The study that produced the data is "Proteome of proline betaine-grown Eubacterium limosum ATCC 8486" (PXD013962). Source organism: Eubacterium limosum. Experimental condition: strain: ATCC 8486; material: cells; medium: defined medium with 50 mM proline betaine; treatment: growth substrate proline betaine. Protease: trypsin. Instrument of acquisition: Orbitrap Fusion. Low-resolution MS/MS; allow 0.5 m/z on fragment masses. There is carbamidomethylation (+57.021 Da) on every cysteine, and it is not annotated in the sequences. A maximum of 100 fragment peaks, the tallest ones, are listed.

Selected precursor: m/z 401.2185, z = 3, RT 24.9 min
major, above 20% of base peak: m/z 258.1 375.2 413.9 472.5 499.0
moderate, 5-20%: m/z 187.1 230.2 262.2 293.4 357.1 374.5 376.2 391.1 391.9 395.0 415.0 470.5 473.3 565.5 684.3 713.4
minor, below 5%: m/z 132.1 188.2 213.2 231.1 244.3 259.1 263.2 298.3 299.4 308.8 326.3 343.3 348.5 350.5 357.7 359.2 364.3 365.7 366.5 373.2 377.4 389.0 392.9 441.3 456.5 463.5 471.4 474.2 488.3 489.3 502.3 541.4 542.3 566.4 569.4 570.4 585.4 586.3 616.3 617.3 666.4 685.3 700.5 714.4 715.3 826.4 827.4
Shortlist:
#1 AWDKDPLLSR at M+1 0.90
#2 ATLIADEIAER 0.05
The evidence is split between these peptides.
Modifications: none | Monoisotopic mass: 1199.6299 Da | Share of listed intensity explained: 62% | Order not shown by the fragments: D3-D5, S9-R10
Identified fragments, assuming the first: [(262.2, "y2 +SR"), (375.2, "y3 +L"), (488.3, "y4 +L"), (585.4, "y5 +P"), (293.4, "y5++"), (472.5, "y8++ +DKD"), (565.5, "y9++ +W"), (258.1, "b2 +AW"), (616.3, "b5 +DKD"), (308.8, "b5++"), (713.4, "b6 +P"), (826.4, "b7 +L"), (413.9, "b7++"), (470.5, "b8++ +L"), (230.2, "a2"), (376.2, "y3 iso1"), (586.3, "y5 iso1"), (617.3, "b5 iso1"), (714.4, "b6 iso1"), (827.4, "b7 iso1")]